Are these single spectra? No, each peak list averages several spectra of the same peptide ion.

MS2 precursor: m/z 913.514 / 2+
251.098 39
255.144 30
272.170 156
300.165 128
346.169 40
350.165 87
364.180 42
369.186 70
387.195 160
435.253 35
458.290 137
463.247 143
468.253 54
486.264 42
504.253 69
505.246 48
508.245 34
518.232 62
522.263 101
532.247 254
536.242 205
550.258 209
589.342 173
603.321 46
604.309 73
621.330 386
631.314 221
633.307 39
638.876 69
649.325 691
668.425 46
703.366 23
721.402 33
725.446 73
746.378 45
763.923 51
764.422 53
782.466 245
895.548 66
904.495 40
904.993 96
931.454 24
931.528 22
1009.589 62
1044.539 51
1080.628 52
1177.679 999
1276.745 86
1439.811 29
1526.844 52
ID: WLSYVPANIGGPLPITK
Confidence: firm
Could also be: nothing close
Calculated mass: 1825.0138 Da; Intensity explained: 86%; Bond coverage: 11 of 16; Residues the ladder does not order: W1-L2, P12-L13, P14-K17
Assignments: y4 = 458.29; y6 = 668.43; y7 = 725.45; y8 = 782.47; y9 = 895.55; y10 = 1009.59; y11 = 1080.63; y12 = 1177.68; y12 2+ = 589.34; y13 = 1276.75; y13 2+ = 638.88; y14 = 1439.81; y15 = 1526.84; y15 2+ = 763.92; b2 = 300.17; b3 = 387.20; b4 = 550.26; b5 = 649.33; b6 = 746.38; b8 = 931.45; b9 = 1044.54; b3-H2O = 369.19; b4-H2O = 532.25; b5-H2O = 631.31; a2 = 272.17; a4 = 522.26; a5 = 621.33; precursor-H2O 2+ = 904.50; precursor-NH3 2+ = 904.99; int. SY = 251.10; int. LSY-H2O = 346.17; int. SYV = 350.17; int. LSY = 364.18; int. LSYV = 463.25; y15 2+ iso1 = 764.42

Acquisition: Sample organism: Zea mays. Fragmentation type: CID.